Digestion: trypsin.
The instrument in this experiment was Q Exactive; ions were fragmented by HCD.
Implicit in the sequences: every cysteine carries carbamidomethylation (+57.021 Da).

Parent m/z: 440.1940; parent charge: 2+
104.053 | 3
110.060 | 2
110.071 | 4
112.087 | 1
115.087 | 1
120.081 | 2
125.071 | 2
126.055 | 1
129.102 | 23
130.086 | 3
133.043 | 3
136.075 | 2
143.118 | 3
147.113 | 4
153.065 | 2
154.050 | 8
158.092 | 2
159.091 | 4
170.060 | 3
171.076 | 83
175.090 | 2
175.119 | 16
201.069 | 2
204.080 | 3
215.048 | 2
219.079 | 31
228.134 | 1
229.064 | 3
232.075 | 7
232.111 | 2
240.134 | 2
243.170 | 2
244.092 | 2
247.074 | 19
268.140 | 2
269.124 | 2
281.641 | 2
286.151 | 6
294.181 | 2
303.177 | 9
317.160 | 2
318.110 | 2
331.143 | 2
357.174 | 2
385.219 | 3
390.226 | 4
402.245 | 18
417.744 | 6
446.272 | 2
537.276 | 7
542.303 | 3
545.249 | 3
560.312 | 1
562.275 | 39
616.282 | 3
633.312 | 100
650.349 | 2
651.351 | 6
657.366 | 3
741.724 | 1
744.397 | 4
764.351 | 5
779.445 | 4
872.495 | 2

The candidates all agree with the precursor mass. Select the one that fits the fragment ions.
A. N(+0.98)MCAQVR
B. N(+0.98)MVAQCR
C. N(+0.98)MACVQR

C

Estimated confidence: firm, 99%
Identified fragments: imm. M at 104.053, imm. R-17 at 112.087, imm. C(cam) at 133.043, y1-17 at 158.092, y1 at 175.119, int(AC-28) at 204.080, a2 at 219.079, int(VQ) at 228.134, b2-18 at 229.064, int(AC) at 232.075, b2 at 247.074, y4^2+ at 281.641, y2-17 at 286.151, y2 at 303.177, y5^2+ at 317.160, b3 at 318.110, int(ACV) at 331.143, y3-17 at 385.219, y3 at 402.245, y4-17 at 545.249, y4 at 562.275, y5-17 at 616.282, y5 at 633.312, y6 at 764.351